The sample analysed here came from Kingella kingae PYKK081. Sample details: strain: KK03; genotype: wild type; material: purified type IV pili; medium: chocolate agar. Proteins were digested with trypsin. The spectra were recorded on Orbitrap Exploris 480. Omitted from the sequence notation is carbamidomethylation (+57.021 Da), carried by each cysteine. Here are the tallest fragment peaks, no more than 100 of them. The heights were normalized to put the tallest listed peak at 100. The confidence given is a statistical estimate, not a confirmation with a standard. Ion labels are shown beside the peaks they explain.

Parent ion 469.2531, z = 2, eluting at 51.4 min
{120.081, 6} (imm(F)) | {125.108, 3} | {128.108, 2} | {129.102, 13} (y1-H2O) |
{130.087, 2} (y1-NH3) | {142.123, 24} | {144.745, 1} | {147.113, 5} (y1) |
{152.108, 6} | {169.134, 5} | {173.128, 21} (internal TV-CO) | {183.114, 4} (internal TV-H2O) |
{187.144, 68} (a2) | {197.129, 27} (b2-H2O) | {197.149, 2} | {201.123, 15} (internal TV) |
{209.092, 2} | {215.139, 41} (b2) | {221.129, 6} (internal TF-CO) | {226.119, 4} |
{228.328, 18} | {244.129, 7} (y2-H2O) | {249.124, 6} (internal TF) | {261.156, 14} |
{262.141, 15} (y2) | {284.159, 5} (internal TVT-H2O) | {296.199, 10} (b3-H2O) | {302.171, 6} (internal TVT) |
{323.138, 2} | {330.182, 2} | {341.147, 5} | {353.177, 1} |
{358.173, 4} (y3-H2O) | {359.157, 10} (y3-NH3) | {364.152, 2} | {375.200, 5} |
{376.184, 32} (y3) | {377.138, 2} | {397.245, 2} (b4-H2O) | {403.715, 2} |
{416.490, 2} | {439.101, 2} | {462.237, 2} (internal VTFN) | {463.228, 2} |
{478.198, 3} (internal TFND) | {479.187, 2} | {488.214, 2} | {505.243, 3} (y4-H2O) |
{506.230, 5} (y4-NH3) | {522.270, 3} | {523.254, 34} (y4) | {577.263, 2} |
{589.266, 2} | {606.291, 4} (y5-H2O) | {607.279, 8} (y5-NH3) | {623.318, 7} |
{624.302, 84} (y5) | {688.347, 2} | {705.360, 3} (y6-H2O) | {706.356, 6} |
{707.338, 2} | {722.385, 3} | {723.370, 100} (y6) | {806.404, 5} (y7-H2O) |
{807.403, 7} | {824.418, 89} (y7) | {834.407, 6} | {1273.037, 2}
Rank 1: ITVTFNDK
Confidence in the match: 0.99
Competing matches: none found
Modifications: none
Formula: C42H68N10O14
Theoretical neutral mass: 936.4916 Da
Precursor mass error: +0.0 ppm
Explained intensity: 81%
Bond coverage: 7 of 7
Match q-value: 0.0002
Protein: PilA1 (pilA1, D4P893)
Position in protein: 102-109
Order not shown by the fragments: none